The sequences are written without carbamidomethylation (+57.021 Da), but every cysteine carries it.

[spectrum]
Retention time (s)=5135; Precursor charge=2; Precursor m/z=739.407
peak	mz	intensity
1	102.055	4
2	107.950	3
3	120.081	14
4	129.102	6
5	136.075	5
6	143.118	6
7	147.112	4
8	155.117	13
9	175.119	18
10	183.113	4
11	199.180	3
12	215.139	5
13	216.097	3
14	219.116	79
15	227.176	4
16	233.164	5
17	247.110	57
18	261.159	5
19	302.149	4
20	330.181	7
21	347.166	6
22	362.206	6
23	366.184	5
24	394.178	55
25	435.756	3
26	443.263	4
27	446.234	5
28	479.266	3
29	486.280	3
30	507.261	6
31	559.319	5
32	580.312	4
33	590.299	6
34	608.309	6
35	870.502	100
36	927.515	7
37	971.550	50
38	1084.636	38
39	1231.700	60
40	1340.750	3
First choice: M[Oxidation]VFLTPTIIVGDR
Reliability: 99%
Modified residues: oxidation on M1; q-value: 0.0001; Precursor neutral mass: 1476.799 Da; Stretches of unproven order: M1-V2, P6-I8, G11-D12
Annotated peaks: imm(F) 120.081 | y_1+ 175.119 | b_2-CH4SO+ 183.113 | int II-CO 199.180 | int LT 215.139 | a_2+ 219.116 | int II 227.176 | int FL-CO 233.164 | b_2+ 247.110 | int FL 261.159 | b_3-CH4SO+ 330.181 | y_3+ 347.166 | int FLT 362.206 | a_3+ 366.184 | b_3+ 394.178 | y_8++ 435.756 | b_4-CH4SO+ 443.263 | y_4+ 446.234 | a_4+ 479.266 | y_9++ 486.280 | b_4+ 507.261 | y_5+ 559.319 | a_5+ 580.312 | b_5-H2O+ 590.299 | b_5+ 608.309 | y_8+ 870.502 | y_9+ 971.550 | y_10+ 1084.636 | y_11+ 1231.700

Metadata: Species of origin: Marchantia polymorpha. Sample conditions: run type: fraction series; material: thallus with rhizoids; pooled conditions: Tak-1, Tak-2, Mpfer-1, Mpmri-1; extract: strong cation exchange fractionation; fraction: SCX fraction 6. Enzymatic digestion was performed using trypsin. The measurements used Q Exactive Plus as the mass spectrometer and HCD for fragmentation.